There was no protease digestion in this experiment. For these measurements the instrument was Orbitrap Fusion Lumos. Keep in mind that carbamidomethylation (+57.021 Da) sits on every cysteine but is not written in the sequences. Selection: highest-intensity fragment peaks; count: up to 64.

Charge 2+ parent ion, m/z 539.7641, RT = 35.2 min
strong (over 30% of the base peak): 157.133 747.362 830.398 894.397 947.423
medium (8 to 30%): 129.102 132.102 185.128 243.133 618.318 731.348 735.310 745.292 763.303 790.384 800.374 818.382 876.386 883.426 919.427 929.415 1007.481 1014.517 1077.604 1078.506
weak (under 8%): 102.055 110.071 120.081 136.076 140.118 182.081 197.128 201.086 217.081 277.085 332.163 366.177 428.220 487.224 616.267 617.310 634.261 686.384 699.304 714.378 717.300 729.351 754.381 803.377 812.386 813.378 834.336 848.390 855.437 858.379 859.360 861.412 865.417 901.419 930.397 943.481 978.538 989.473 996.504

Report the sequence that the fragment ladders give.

The neutral mass of the precursor (m/z 539.7641, 2+) is 1077.514 Da.

With water plus a proton (19.018) as the starting point, the y ladder from the C-terminus reads:
y1 132.102: +113.084 = L/I
y? 618.318: +486.216 = residues left unassigned
y? 747.362: +129.044 = E
y? 894.397: +147.035 = M(+15.99)
y? 1007.481: +113.084 = L/I
Subtract the last y ion from the whole peptide (MH+): 71.04 = A

Start at 1.007 (a proton) and follow the b series from the N-terminus:
b2 185.128: +184.121 = maybe A + L/I; order not shown
b3 332.163: +147.035 = M(+15.99)
b5 617.310: +285.147 = maybe E + R, or V + W; order not shown
b6 731.348: +114.038 = N
b7 818.382: +87.034 = S
b8 947.423: +129.041 = E
Between the last b ion and the whole peptide (MH+ - H2O): 113.09 = L/I

Between the cleavages of b 617.310 and y 618.318, by the precursor mass: 156.10 = R

It matches ALM(+15.99)ERNSEL, which is 1077.512 Da by calculation. Telling L from I takes more than these masses.

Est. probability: 0.99
Fragment ions:
102.055: imm. E
132.102: y_1
157.133: a_2
185.128: b_2
217.081: internal-SE
243.133: y_2-H2O
277.085: internal-M(+15.99)E
332.163: b_3
366.177: b_6++
487.224: internal-ERNS
617.310: b_5
618.318: y_5
729.351: y_6-H2O
731.348: b_6
747.362: y_6
754.381: b_7-CH4SO
790.384: a_7
800.374: b_7-H2O
818.382: b_7
830.398: y_7-CH4SO
876.386: y_7-H2O
883.426: b_8-CH4SO
894.397: y_7
919.427: a_8
929.415: b_8-H2O
930.397: b_8-NH3
943.481: y_8-CH4SO
947.423: b_8
989.473: y_8-H2O
1007.481: y_8